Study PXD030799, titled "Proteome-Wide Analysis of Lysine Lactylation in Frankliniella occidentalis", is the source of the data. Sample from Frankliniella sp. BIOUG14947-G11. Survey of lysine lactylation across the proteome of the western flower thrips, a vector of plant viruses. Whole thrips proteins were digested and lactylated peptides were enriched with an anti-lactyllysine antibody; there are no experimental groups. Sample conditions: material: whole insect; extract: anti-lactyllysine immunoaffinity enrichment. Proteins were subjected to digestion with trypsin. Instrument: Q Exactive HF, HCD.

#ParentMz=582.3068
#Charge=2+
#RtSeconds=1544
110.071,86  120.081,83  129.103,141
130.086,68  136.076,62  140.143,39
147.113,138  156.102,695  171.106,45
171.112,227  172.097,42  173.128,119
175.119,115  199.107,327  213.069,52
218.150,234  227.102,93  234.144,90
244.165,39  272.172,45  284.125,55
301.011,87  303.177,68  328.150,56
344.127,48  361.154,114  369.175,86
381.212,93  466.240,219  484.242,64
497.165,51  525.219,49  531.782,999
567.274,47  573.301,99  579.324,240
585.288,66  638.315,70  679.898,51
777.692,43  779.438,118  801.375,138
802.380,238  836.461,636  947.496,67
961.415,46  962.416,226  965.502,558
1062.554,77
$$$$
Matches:
- TPEGK[Lactyl]IYQR - very likely
Molecular formula: C51H82N14O17 | Calculated mass: 1162.5982 Da | Mass error: +0.7 ppm | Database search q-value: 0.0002 | Measured neutral mass: 1162.599 Da
Matched peaks: 175.119 y1, 303.177 y2, 466.240 y3, 579.324 y4, 779.438 y5, 836.461 y6, 965.502 y7, 1062.554 y8, 531.782 y8(2+), 199.107 b2, 328.150 b3, 585.288 b5, 947.496 y7-H2O, 567.274 b5-H2O, 171.112 a2, 573.301 precursor-H2O(2+), 227.102 internal PE, 284.125 internal PEG, 484.242 internal PEGK[Lactyl], 136.076 immonium Y